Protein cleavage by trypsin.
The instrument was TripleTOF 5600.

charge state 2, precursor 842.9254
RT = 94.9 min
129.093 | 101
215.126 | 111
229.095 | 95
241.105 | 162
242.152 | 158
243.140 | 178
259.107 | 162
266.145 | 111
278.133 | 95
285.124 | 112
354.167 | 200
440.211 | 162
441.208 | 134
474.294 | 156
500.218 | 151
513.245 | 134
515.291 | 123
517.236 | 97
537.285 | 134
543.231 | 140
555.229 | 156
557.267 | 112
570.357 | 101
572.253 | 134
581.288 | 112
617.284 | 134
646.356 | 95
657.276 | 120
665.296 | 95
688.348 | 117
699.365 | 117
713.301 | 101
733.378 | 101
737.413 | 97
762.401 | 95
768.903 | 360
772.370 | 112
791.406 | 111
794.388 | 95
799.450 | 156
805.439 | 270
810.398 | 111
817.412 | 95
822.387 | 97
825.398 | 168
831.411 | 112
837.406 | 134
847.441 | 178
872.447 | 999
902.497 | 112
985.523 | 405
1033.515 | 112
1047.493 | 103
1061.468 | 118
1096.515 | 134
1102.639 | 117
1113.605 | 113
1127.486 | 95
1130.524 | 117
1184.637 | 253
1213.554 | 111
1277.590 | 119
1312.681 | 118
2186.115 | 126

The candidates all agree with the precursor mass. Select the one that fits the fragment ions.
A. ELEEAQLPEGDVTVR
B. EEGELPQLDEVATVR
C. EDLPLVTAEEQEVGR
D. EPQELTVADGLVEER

(A)
Matched b and y ions: 8 for A, 1 for B, 0 for C and 1 for D.

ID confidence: secure
Labelled peaks: 354.167 is b3-H2O, 474.294 is y4, 572.253 is b5, 646.356 is y6, 872.447 is y8, 985.523 is y9, 1096.515 is b10, 1113.605 is y10, 1184.637 is y11